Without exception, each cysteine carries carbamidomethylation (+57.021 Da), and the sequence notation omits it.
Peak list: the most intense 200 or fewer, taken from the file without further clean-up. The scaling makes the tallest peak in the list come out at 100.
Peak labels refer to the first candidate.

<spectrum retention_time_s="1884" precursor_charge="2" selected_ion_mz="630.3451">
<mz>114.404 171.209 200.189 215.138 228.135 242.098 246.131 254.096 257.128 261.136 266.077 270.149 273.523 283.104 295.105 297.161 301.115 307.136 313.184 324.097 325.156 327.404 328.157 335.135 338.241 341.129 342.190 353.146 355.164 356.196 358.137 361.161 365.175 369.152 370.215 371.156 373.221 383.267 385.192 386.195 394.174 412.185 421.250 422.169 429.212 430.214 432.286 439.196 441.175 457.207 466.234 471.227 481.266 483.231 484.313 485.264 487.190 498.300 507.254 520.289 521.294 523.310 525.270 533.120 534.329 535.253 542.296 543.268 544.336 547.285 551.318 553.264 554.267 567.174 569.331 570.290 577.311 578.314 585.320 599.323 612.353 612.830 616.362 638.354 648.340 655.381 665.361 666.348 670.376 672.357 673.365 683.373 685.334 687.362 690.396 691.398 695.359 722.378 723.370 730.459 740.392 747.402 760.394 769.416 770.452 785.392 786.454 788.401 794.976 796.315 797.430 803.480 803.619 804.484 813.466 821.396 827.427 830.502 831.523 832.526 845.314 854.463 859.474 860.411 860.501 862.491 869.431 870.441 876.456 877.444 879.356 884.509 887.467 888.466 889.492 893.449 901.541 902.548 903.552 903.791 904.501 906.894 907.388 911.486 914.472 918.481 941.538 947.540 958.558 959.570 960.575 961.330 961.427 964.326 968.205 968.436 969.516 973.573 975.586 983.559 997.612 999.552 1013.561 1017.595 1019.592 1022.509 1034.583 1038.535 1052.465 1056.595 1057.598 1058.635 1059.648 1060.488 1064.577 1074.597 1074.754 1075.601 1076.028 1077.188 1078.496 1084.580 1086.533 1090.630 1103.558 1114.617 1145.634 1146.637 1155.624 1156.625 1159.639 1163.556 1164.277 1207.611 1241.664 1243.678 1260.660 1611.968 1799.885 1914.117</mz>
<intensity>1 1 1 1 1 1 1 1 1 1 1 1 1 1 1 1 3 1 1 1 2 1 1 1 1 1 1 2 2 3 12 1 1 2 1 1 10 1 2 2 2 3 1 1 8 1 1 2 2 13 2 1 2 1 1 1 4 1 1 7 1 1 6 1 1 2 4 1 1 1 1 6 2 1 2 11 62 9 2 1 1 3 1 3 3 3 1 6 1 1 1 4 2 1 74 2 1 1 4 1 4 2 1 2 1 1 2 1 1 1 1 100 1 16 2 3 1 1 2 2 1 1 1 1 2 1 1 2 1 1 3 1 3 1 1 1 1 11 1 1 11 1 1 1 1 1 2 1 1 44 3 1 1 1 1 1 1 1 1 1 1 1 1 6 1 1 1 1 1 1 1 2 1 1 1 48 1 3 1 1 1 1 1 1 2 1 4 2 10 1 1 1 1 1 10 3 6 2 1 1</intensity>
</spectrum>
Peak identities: y3 373.221, y4 520.289, y5 577.311, y6 690.396, y7 803.480, y8 902.548, y9 959.570, y10 1074.597, y11 1145.634, b3 301.115, b4 358.137, b5 457.207, b6 570.290, b7 683.373, b8 740.392, b9 887.467, y3-NH3 356.196, y6-NH3 673.365, y7-NH3 786.454, y10-H2O 1056.595, b3-H2O 283.104, b5-H2O 439.196, b6-NH3 553.264, b7-H2O 665.361, b7-NH3 666.348, b8-H2O 722.378, b8-NH3 723.370, b9-NH3 870.441, a5 429.212, a6 542.296, a7 655.381, a9 859.474, internal-GVLL 383.267, a5 iso1 430.214, y4 iso1 521.294, b6-NH3 iso1 554.267, y5 iso1 578.314, y6 iso1 691.398, y7 iso1 804.484, b9 iso1 888.466, y8 iso1 903.552, y9 iso1 960.575, y10-H2O iso1 1057.598, y10 iso1 1075.601, y11 iso1 1146.637
Best match: NADGVLLGFPTR (0.99)
Modified residues: none; Calculated mass: 1258.6670 Da; Observed mass: 1258.676 Da; Stretches of unproven order: P10-R12

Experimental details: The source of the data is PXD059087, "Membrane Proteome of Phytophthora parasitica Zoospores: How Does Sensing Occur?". Taxon: Phytophthora nicotianae. Digested with trypsin. Data acquired on timsTOF Pro.